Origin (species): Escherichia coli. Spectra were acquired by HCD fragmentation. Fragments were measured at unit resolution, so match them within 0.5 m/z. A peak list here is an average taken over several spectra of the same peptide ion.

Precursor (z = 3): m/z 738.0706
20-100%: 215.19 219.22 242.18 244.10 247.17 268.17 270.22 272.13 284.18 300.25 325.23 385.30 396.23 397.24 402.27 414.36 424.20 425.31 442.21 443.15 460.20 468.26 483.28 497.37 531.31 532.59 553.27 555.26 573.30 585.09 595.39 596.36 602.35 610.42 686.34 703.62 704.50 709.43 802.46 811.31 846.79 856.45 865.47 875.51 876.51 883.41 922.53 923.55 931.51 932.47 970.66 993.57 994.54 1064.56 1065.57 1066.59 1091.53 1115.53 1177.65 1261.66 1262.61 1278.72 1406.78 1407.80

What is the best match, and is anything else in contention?
FVVDPQGIIQAIEVTAEGIGR, probability 99%

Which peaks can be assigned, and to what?
y2-NH3 = 215.19, a2 = 219.22, b2 = 247.17, y4-NH3 = 385.30, y4 = 402.27, y5 = 531.31, b11++ = 585.09, y6 = 602.35, b6 = 686.34, y8 = 802.46, b8 = 856.45, y9 = 931.51, y9 13C = 932.47, y11 = 1115.53

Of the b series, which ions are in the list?
b2, b6, b8 and b11.